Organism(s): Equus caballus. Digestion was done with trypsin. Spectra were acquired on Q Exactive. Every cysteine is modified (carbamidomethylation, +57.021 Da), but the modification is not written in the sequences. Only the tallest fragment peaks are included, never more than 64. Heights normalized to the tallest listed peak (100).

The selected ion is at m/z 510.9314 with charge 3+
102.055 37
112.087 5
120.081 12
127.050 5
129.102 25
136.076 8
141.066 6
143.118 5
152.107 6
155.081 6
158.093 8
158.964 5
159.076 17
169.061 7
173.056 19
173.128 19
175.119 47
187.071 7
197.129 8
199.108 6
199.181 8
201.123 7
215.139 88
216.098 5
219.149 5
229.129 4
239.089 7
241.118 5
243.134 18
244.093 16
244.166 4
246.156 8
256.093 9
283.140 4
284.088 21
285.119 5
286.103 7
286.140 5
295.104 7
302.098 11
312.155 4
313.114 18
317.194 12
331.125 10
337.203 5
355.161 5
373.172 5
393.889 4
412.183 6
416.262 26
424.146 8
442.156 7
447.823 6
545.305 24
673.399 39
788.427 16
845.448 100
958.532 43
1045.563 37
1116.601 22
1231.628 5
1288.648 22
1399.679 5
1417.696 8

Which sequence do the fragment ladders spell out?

The precursor at m/z 510.9314, charge 3+, has a neutral mass of 1529.772 Da.

y ions: C-terminus first, starting mass water plus a proton (19.018):
y1 175.119: +156.101 = R
y2 246.156: +71.037 = A
y3 317.194: +71.038 = A
y4 416.262: +99.068 = V
y5 545.305: +129.043 = E
y6 673.399: +128.094 = K
y7 788.427: +115.028 = D
y8 845.448: +57.021 = G
y9 958.532: +113.084 = L/I
y10 1045.563: +87.031 = S
y11 1116.601: +71.038 = A
y12 1231.628: +115.027 = D
y13 1288.648: +57.020 = G
y14 1417.696: +129.048 = E
From the last y ion to the whole peptide (MH+): 113.08 = L/I

The matched peptide is LEGDASLGDKEVAAR, calculated mass 1529.769 Da. The steps do not tell L from I, so the letters chosen there are not shown by the ladders.

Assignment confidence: 0.99
Peaks accounted for: 102.055 imm(E), 112.087 imm(R-NH3), 141.066 internal AS-H2O, 158.093 y1-NH3+, 159.076 internal AS, 169.061 internal EG-H2O, 173.056 internal GD, 173.128 internal SL-CO, 175.119 y1+, 187.071 internal EG, 201.123 internal SL, 215.139 a2+, 229.129 y2-NH3+, 243.134 b2+, 244.093 internal GDA, 246.156 y2+, 284.088 internal EGD-H2O, 286.140 internal LGD, 302.098 internal EGD, 317.194 y3+, 331.125 internal GDAS, 337.203 y6++, 355.161 internal DKE-H2O, 373.172 internal DKE, 416.262 y4+, 545.305 y5+, 673.399 y6+, 788.427 y7+, 845.448 y8+, 958.532 y9+, 1045.563 y10+, 1116.601 y11+, 1231.628 y12+, 1288.648 y13+, 1399.679 y14-H2O+, 1417.696 y14+